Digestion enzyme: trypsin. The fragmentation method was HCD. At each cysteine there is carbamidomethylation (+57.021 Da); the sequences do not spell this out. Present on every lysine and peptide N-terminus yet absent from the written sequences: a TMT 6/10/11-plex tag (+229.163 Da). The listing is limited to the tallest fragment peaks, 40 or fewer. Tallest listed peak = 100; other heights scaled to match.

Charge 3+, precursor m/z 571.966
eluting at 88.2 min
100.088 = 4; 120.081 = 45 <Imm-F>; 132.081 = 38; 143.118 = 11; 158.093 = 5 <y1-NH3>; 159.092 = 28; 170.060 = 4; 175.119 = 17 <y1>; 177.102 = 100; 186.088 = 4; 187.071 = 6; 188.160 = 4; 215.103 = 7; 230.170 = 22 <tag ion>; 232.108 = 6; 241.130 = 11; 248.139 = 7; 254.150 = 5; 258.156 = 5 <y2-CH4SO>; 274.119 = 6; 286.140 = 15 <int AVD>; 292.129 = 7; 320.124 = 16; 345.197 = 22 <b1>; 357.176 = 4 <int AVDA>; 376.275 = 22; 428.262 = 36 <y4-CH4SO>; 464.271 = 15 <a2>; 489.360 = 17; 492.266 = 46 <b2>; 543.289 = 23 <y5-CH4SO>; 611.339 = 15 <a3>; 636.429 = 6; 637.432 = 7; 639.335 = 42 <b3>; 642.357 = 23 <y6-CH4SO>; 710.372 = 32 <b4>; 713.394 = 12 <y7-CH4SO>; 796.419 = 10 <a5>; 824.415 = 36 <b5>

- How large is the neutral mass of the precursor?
  Subtract 1.00728 from the m/z and multiply the result by 3: 1712.876 Da.

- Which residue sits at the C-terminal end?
  That is arginine (R).

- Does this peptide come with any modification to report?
  Yes, it carries oxidation on M12.

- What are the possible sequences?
  DFFANLAVDAVM[Oxidation]R
Estimated probability: 99%